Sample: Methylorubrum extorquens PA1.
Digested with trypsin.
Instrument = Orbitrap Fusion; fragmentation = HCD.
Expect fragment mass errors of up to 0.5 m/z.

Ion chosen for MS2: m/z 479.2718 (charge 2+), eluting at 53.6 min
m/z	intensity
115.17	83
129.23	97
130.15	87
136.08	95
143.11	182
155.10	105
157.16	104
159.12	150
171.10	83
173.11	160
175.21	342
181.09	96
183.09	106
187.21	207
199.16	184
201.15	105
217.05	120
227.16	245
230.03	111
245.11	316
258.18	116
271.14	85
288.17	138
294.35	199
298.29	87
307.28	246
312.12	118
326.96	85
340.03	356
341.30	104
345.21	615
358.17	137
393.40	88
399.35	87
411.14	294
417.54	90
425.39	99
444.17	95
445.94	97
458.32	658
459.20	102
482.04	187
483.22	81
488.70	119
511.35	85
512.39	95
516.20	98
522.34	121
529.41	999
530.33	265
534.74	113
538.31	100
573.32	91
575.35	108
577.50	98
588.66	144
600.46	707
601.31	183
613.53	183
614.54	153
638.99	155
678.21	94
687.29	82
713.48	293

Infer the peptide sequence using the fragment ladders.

The 2+ precursor at m/z 479.2718 corresponds to a neutral mass of 956.529 Da.

Beginning at water plus a proton (19.018), read the y ions from the C-terminus:
y1 175.21: +156.19 = R
y2 288.17: +112.96 = L/I
y3 345.21: +57.04 = G
y4 458.32: +113.11 = L/I
y5 529.41: +71.09 = A
y6 600.46: +71.05 = A
y7 713.48: +113.02 = L/I
MH+ minus the last y ion: 244.06 = a mass that would fit D + E, or F + P, or L/I + M, or M(+15.99) + P

Reading from the N-terminal end, the b series starts at a proton (1.007):
b2 245.11: +244.10 = a mass that would fit D + E, or F + P, or L/I + M, or M(+15.99) + P
b3 358.17: +113.06 = L/I

Reading, N- to C-terminus: <244.10>LAALGLR (unresolved stretches are given as masses). Read L as L or I.

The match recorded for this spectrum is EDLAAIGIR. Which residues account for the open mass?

ED weighs 244.070, for the gap of 244.10.
Calculated mass 956.529 Da; observed 956.529 Da.

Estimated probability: 99%
Annotation: 157.16 (y1-H2O); 175.21 (y1); 217.05 (a2); 227.16 (b2-H2O); 245.11 (b2); 288.17 (y2); 345.21 (y3); 358.17 (b3); 458.32 (y4); 459.20 (y4 M+1); 512.39 (y5-NH3); 529.41 (y5); 530.33 (y5 M+1); 600.46 (y6); 601.31 (y6 M+1); 713.48 (y7)